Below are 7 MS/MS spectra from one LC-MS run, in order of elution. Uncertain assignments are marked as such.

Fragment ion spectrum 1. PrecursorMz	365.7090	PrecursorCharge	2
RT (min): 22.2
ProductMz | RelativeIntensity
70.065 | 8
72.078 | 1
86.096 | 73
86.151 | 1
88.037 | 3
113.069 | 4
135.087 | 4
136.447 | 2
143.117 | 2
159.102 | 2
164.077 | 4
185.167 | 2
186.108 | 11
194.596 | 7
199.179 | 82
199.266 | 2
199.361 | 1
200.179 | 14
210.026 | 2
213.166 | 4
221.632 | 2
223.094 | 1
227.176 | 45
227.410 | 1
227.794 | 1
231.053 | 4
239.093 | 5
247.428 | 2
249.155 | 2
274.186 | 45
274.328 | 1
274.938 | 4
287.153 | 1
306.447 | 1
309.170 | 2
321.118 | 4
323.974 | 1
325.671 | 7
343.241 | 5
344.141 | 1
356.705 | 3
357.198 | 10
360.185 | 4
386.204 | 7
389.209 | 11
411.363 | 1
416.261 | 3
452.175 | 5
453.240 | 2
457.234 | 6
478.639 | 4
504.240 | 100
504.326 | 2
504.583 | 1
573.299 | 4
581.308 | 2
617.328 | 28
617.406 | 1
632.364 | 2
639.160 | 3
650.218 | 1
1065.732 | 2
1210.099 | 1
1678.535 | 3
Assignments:
mz,ion
86.10,immonium L/I
199.18,a2
227.18,b2
309.17,y6 2+
356.71,precursor-H2O 2+
357.20,precursor-NH3 2+
389.21,y4
453.24,b4-NH3
504.24,y5
617.33,y6
Best match: LLDQGGK - 55%; another sequence or form - 45%

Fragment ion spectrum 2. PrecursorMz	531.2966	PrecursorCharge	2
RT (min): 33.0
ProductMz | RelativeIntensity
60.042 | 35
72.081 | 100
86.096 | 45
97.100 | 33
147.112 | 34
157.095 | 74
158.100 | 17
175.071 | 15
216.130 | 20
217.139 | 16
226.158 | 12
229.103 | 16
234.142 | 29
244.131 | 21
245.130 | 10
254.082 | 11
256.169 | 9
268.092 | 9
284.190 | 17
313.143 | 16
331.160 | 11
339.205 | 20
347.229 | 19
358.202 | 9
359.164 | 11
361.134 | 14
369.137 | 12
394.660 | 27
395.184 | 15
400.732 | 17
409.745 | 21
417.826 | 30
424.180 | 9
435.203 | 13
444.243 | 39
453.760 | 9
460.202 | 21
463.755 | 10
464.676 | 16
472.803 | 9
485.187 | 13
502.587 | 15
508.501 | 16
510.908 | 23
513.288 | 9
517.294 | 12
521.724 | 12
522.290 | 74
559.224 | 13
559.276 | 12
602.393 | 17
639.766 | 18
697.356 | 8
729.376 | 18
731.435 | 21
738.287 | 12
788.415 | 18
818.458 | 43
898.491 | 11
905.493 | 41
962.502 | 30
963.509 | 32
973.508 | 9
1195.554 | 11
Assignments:
mz,ion
72.08,immonium V
86.10,immonium L/I
147.11,y1
157.10,b2
175.07,int. SS
216.13,a3
234.14,y2
244.13,b3
331.16,b4
347.23,y3
361.13,int. GSSE
400.73,y8-H2O 2+
444.24,y9-H2O 2+
460.20,b5
522.29,precursor-H2O 2+
602.39,y6
697.36,b8-H2O
731.44,y7
818.46,y8
905.49,y9
962.50,y10
963.51,y10 iso1
Best match: VGSSEAALLSK - 99%
PTMs: none; Bonds covered: 8 of 10

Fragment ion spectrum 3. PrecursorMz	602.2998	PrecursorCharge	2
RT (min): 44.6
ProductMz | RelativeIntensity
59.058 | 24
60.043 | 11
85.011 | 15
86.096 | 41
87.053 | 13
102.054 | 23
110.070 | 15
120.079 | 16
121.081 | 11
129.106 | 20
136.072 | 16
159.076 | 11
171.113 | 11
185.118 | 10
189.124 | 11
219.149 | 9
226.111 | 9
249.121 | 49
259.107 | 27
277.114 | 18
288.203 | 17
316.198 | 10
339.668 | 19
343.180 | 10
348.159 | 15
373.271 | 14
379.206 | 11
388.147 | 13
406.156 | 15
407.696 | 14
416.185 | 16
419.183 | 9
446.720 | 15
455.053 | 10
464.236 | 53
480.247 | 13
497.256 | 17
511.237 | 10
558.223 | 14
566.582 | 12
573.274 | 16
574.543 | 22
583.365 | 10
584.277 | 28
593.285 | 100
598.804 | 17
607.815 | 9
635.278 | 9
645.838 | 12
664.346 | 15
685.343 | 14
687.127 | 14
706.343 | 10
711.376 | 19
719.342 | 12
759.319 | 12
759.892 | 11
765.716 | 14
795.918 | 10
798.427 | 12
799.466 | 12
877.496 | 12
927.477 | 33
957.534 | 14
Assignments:
mz,ion
86.10,immonium L/I
102.05,a1
110.07,immonium H
120.08,immonium F
249.12,a2
259.11,b2-H2O
277.11,b2
343.18,y5 2+
388.15,b3-H2O
406.16,b3
464.24,y7 2+
593.29,precursor-H2O 2+
685.34,y5
798.43,y6
927.48,y7
Best match: EFELTHNWK - 65%; another sequence or form - 35%

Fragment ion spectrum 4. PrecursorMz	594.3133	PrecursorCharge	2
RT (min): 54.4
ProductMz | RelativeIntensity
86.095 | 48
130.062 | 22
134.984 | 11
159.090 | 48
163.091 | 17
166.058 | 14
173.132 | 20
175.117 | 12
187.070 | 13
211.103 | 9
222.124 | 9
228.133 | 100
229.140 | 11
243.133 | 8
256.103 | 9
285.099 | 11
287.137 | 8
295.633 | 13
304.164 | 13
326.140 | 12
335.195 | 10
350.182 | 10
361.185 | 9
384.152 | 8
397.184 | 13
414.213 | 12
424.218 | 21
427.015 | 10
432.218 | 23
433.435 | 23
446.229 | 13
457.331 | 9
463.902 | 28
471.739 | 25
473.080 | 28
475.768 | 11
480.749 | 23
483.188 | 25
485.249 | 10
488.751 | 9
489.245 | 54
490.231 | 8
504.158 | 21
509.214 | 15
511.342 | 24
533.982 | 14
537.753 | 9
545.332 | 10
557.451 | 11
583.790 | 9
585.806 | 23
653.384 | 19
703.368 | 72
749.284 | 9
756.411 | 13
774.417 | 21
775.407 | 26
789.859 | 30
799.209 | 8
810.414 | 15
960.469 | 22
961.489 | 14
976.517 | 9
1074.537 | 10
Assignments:
mz,ion
86.10,immonium L/I
159.09,immonium W
175.12,y1
187.07,int. GE
228.13,b2
287.14,y2-NH3
304.16,y2
361.19,y3
397.18,b3-NH3
414.21,b3
432.22,y4
471.74,y9-H2O 2+
480.75,y9 2+
485.25,b4
489.25,y5
585.81,precursor-NH3 2+
703.37,y7
756.41,b7
774.42,y8
810.41,b8-NH3
1074.54,y10
Best match: LNWATLGAGER - 99%
PTMs: none; Bonds covered: 9 of 10

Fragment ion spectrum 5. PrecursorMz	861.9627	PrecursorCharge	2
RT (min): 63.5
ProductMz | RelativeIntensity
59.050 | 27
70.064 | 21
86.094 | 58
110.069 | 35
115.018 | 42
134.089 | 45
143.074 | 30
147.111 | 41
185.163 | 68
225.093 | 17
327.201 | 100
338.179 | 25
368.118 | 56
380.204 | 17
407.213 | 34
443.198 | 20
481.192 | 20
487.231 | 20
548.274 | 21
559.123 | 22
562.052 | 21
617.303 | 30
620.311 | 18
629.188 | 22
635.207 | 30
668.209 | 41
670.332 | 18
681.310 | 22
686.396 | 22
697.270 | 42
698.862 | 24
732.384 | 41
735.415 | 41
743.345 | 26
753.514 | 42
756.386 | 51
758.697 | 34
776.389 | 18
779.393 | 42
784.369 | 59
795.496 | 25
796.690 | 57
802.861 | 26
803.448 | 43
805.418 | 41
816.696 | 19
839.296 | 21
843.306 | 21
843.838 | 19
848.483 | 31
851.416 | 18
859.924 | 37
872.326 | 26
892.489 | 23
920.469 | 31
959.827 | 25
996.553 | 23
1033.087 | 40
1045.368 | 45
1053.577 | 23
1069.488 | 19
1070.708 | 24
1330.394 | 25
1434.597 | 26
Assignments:
mz,ion
86.09,immonium L/I
110.07,immonium H
147.11,y1
185.16,a2
327.20,b3
368.12,int. DDH
548.27,y5
670.33,b6
698.86,y13 2+
803.45,y8
805.42,y15 2+
920.47,b8
1053.58,y10
Best match: IVNLDDHIALAC[+57.0215]AGLK - 90%
PTMs: carbamidomethylation on C12; Bonds covered: 6 of 15

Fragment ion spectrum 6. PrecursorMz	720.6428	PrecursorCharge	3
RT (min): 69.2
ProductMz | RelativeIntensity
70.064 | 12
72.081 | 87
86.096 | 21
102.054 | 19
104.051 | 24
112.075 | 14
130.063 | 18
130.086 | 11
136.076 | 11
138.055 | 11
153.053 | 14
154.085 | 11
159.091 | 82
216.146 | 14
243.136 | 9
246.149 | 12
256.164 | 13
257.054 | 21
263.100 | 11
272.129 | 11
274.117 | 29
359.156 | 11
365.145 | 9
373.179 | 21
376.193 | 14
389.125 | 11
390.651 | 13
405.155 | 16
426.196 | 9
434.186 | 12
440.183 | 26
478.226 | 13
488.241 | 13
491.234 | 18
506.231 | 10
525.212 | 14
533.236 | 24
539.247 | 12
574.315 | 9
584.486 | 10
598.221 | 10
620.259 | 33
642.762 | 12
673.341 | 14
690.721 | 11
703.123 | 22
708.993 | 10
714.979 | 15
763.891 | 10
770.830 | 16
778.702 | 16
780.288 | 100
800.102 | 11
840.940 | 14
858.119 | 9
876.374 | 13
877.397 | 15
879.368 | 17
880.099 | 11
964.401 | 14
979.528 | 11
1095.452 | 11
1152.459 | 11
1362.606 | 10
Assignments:
mz,ion
72.08,immonium V
86.10,immonium L/I
102.05,immonium E
104.05,immonium M
159.09,immonium W
263.10,int. DF
274.12,int. SW
359.16,b3
376.19,y3
390.65,y6 2+
440.18,y7 2+
478.23,a4
506.23,b4
620.26,y5
770.83,b12 2+
780.29,y6
877.40,b7
879.37,y7
1095.45,b9
1152.46,y9
1362.61,b11-H2O
Best match: DKDFELEMSWVC[+57.0215]DESNR - 99%
PTMs: carbamidomethylation on C12; Bonds covered: 9 of 16

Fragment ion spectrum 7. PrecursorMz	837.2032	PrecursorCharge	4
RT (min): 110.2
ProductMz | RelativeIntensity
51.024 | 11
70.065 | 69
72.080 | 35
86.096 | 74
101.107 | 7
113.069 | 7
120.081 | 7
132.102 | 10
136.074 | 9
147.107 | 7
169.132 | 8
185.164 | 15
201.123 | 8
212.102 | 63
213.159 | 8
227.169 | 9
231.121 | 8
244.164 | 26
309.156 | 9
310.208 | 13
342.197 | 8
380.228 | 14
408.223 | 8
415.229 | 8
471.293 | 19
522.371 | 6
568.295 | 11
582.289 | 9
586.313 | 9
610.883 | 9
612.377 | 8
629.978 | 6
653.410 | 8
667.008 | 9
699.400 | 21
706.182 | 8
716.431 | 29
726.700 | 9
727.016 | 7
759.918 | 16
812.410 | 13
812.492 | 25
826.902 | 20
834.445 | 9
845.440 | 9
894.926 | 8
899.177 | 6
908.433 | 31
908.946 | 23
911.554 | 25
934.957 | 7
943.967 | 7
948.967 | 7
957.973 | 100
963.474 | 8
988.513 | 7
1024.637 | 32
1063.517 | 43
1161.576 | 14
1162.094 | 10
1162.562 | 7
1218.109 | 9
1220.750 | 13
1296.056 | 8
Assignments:
mz,ion
70.07,immonium P
72.08,immonium V
86.10,immonium L/I
101.11,immonium K
120.08,immonium F
136.07,immonium Y
185.16,int. VL-CO
212.10,int. PN
213.16,int. VL
244.16,y2
309.16,int. PNP
408.22,int. VPNP
471.29,y4
582.29,b10 2+
586.31,y5
610.88,y11 2+
699.40,y6
716.43,y13 2+
812.41,b21 3+
812.49,y7
826.90,b14 2+
845.44,b22 3+
908.43,b15 2+
911.55,y8
948.97,b16-H2O 2+
957.97,b16 2+
1024.64,y9
1063.52,b18 2+
1161.58,b20 2+
1218.11,b21 2+
1220.75,y11
Best match: LRENDLDIHGLFNDYVPNPVLVIIDVQPK - 90%
PTMs: none; Bonds covered: 12 of 28

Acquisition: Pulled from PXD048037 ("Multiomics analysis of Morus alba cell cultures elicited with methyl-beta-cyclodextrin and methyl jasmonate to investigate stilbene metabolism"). The sample was sourced from Morus alba. Sample conditions: material: suspension culture cells; extract: total protein, phenol extraction, tryptic digest; time: 72 h. Digestion of the proteins employed trypsin. Recorded with CID fragmentation (instrument: 6550 iFunnel Q-TOF LC/MS).